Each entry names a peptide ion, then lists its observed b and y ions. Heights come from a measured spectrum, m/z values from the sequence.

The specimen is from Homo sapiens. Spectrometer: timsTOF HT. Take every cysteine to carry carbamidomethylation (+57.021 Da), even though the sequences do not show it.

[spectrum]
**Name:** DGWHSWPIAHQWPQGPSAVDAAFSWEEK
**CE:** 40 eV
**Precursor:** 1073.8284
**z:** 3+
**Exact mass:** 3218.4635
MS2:
m/z: 863.8973 | I: 999 b14++
m/z: 751.3416 | I: 965 b12++
m/z: 1271.5880 | I: 957 b23++
m/z: 892.4080 | I: 848 b15++
m/z: 859.9047 | I: 823 y16++
m/z: 799.8680 | I: 722 b13++
m/z: 952.9443 | I: 722 y17++
m/z: 1472.6649 | I: 722 b26++
m/z: 1127.0167 | I: 663 b20++
m/z: 967.4520 | I: 655 y8
m/z: 496.1939 | I: 630 b4
m/z: 1198.0538 | I: 604 b22++
m/z: 658.3020 | I: 562 b11++
m/z: 1226.0901 | I: 562 y22++
m/z: 1016.9736 | I: 554 y18++
m/z: 594.2727 | I: 512 b10++
m/z: 405.1980 | I: 504 y3
m/z: 583.2260 | I: 470 b5
m/z: 1019.9690 | I: 470 b18++
m/z: 1319.1296 | I: 470 y23++
m/z: 1069.5032 | I: 453 b19++
m/z: 1501.6760 | I: 453 b12
m/z: 591.2773 | I: 437 y4
m/z: 1315.1040 | I: 428 b24++
m/z: 678.3093 | I: 420 y5
m/z: 979.4421 | I: 420 b8
m/z: 1085.5031 | I: 420 y19++
m/z: 1181.5474 | I: 420 y10
m/z: 359.1350 | I: 403 b3
m/z: 1362.6458 | I: 353 y24++
m/z: 1436.6692 | I: 353 y13
m/z: 825.3777 | I: 319 y6
m/z: 896.4149 | I: 311 y7
m/z: 1121.0216 | I: 311 y20++
m/z: 1187.5381 | I: 311 b10
m/z: 1050.4792 | I: 302 b9
m/z: 940.9344 | I: 294 b16++
m/z: 769.3052 | I: 285 b6
m/z: 1493.6907 | I: 277 y14
m/z: 1621.7493 | I: 277 y15
m/z: 276.1554 | I: 260 y2
m/z: 984.4504 | I: 260 b17++
m/z: 1162.5353 | I: 260 b21++
m/z: 1315.5967 | I: 260 b11
m/z: 1339.6165 | I: 260 y12
m/z: 1082.4789 | I: 235 y9

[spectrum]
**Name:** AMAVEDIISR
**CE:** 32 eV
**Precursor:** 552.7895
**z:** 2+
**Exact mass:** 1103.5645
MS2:
m/z: 902.4942 | I: 999 y8
m/z: 732.3887 | I: 949 y6
m/z: 603.3461 | I: 666 y5
m/z: 617.2599 | I: 504 b6
m/z: 262.1510 | I: 444 y2
m/z: 488.3191 | I: 414 y4
m/z: 831.4570 | I: 404 y7

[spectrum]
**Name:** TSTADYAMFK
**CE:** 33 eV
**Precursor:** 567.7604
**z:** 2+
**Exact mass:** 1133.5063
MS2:
m/z: 774.3491 | I: 999 y6
m/z: 659.3221 | I: 852 y5
m/z: 845.3862 | I: 711 y7
m/z: 294.1812 | I: 706 y2
m/z: 639.2620 | I: 548 b6
m/z: 946.4339 | I: 543 y8
m/z: 1033.4659 | I: 500 y9
m/z: 425.2217 | I: 326 y3
m/z: 496.2588 | I: 136 y4

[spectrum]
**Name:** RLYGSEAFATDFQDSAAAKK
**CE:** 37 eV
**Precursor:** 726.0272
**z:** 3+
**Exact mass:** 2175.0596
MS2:
m/z: 690.3781 | I: 999 y7
m/z: 706.3519 | I: 681 b6
m/z: 417.2820 | I: 563 y4
m/z: 462.7323 | I: 559 b8++
m/z: 1096.5422 | I: 456 b10
m/z: 924.4574 | I: 430 b8
m/z: 735.8648 | I: 415 y14++
m/z: 488.3191 | I: 410 y5
m/z: 995.4945 | I: 394 b9
m/z: 346.2449 | I: 379 y3
m/z: 626.8121 | I: 369 y12++
m/z: 548.7747 | I: 348 b10++
m/z: 679.8224 | I: 348 b12++
m/z: 777.3890 | I: 333 b7
m/z: 577.3093 | I: 323 b5
m/z: 540.7697 | I: 318 y10++
m/z: 433.2558 | I: 307 b3
m/z: 700.3463 | I: 287 y13++
m/z: 818.4366 | I: 287 y8
m/z: 965.5051 | I: 256 y9
m/z: 1252.6168 | I: 200 y12
m/z: 1211.5691 | I: 184 b11
m/z: 1080.5320 | I: 179 y10
m/z: 575.3511 | I: 174 y6
m/z: 1181.5797 | I: 174 y11

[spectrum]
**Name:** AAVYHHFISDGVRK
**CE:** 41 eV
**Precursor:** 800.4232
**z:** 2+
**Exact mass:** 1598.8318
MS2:
m/z: 661.3628 | I: 999 y6
m/z: 921.5153 | I: 888 y8
m/z: 459.3038 | I: 879 y4
m/z: 574.3307 | I: 879 y5
m/z: 679.3311 | I: 833 b6
m/z: 303.2139 | I: 805 y2
m/z: 405.2133 | I: 740 b4
m/z: 1141.5425 | I: 712 b10
m/z: 939.4835 | I: 647 b8
m/z: 242.1499 | I: 620 b3
m/z: 1058.5741 | I: 546 y9
m/z: 1358.6964 | I: 527 y11
m/z: 774.4468 | I: 435 y7
m/z: 1195.6331 | I: 398 y10
m/z: 1026.5156 | I: 389 b9
m/z: 542.2722 | I: 379 b5
m/z: 826.3995 | I: 342 b7
m/z: 1297.6324 | I: 324 b12

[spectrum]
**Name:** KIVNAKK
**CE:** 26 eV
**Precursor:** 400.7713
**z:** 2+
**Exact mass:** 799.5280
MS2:
m/z: 559.3562 | I: 999 y5
m/z: 672.4403 | I: 761 y6
m/z: 460.2878 | I: 643 y4
m/z: 654.4297 | I: 554 b6
m/z: 526.3348 | I: 495 b5
m/z: 341.2547 | I: 386 b3
m/z: 346.2449 | I: 356 y3

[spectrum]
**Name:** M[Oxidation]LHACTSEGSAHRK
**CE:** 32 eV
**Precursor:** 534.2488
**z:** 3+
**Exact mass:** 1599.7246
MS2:
m/z: 440.2728 | I: 999 y3
m/z: 398.1856 | I: 980 b3
m/z: 670.8098 | I: 960 y12++
m/z: 871.4380 | I: 932 y8
m/z: 655.3634 | I: 749 y6
m/z: 972.4857 | I: 682 y9
m/z: 602.2804 | I: 586 y11++
m/z: 946.3757 | I: 500 b8
m/z: 817.3331 | I: 461 b7
m/z: 629.2534 | I: 432 b5
m/z: 511.3099 | I: 413 y4
m/z: 598.3420 | I: 403 y5
m/z: 730.3011 | I: 355 b6
m/z: 784.4060 | I: 327 y7
m/z: 1203.5535 | I: 298 y11

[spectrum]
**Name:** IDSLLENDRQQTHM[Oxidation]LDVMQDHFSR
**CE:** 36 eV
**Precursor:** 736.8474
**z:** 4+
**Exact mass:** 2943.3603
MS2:
m/z: 697.8132 | I: 999 y11++
m/z: 766.3427 | I: 729 y12++
m/z: 395.1855 | I: 686 y6++
m/z: 528.7697 | I: 631 b9++
m/z: 273.6428 | I: 496 y4++
m/z: 920.4043 | I: 447 y7
m/z: 789.3638 | I: 423 y6
m/z: 546.2783 | I: 355 y4
m/z: 661.3052 | I: 337 y5
m/z: 316.1503 | I: 306 b3
m/z: 1137.5106 | I: 257 y18++
m/z: 429.2344 | I: 245 b4
m/z: 624.2955 | I: 227 y10++
m/z: 1019.4727 | I: 153 y8

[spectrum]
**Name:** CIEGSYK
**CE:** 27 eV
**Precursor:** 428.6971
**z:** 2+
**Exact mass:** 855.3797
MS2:
m/z: 583.2722 | I: 999 y5
m/z: 397.2082 | I: 532 y3
m/z: 310.1761 | I: 355 y2
m/z: 454.2296 | I: 329 y4
m/z: 696.3563 | I: 263 y6